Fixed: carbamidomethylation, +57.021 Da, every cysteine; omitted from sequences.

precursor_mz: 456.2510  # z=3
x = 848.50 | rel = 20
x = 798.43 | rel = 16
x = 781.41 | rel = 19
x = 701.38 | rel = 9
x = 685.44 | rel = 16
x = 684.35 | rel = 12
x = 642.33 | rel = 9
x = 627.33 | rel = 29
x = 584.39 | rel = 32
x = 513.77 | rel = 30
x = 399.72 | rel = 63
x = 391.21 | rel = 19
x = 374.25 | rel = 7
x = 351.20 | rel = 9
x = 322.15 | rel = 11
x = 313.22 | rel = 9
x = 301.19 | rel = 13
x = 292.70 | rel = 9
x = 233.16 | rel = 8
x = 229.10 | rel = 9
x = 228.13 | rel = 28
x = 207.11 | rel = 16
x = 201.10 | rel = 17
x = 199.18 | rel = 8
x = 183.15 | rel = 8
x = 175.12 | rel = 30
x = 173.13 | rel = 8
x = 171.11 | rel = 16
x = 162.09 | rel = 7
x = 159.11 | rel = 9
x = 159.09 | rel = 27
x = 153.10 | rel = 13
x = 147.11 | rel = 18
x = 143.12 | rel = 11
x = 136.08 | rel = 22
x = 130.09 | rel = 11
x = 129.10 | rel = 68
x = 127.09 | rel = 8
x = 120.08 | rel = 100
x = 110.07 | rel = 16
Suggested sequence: IGGLPMPPWRSR, 99%
PTMs: none
Monoisotopic mass: 1365.7340 Da
Precursor neutral mass: 1365.731 Da
Annotated peaks: 175.12 -> y1, 701.38 -> y5, 351.20 -> y5++, 798.43 -> y6, 399.72 -> y6++, 513.77 -> y8++, 627.33 -> y11++, 171.11 -> b2, 228.13 -> b3, 781.41 -> y6-NH3, 391.21 -> y6-NH3++, 153.10 -> b2-H2O, 143.12 -> a2, 201.10 -> int. PM-CO, 229.10 -> int. PM, 159.09 -> imm. W

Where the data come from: Experimental condition: run type: standard. Tandem mass spectra were obtained by HCD. Material: synthetic peptides.